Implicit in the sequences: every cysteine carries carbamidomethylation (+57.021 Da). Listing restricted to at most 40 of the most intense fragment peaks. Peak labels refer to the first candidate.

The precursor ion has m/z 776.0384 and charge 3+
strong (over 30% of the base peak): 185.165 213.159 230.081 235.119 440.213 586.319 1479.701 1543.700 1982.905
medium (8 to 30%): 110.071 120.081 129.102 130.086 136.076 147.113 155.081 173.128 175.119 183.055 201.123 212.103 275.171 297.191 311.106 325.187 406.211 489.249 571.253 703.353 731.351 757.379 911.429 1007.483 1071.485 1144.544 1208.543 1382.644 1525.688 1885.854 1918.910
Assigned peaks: 147.113 [y1 +K], 275.171 [y3 +GA], 406.211 [y4 +M], 1071.485 [y9], 1208.543 [y10 +H], 1543.700 [y13 +PHT], 1885.854 [y17], 1982.905 [y18 +P], 213.159 [b2 +LV], 129.102 [y1-H2O], 130.086 [y1-NH3], 201.123 [y2-NH3], 489.249 [y5-CH4SO], 1007.483 [y9-CH4SO], 1144.544 [y10-CH4SO], 1382.644 [y12-CH4SO], 1479.701 [y13-CH4SO], 1525.688 [y13-H2O], 1918.910 [y18-CH4SO], 185.165 [a2], 155.081 [int. PG], 212.103 [int. PGG], 235.119 [int. PH], 325.187 [int. PGGI], 440.213 [int. PGGID], 110.071 [immonium H], 120.081 [immonium F]
What it could be:
  LVMPGGIDPHTHFELEM[+15.9949]MGAK, probability 0.85
Chemical formula: C102H160N26O30S3; Calculated monoisotopic mass: 2325.0956 Da; Matched intensity: 75%; Bonds covered: 9 of 20; Measured neutral mass: 2325.093 Da; Order taken from the database: L1-V2, G5-D8, P9-T11, F13-M17, G19-A20

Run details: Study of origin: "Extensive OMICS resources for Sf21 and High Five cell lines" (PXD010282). Organisms in this study: Spodoptera frugiperda and Trichoplusia ni. Sample conditions: strain: Sf21; material: cells; extract: tryptic peptides, high pH reversed-phase prefractionated; method: MaxQuant Andromeda peak list, HCD FTMS. Digestion protease: trypsin. Where isotope peaks gave a fragment's charge, it was converted to its singly charged m/z.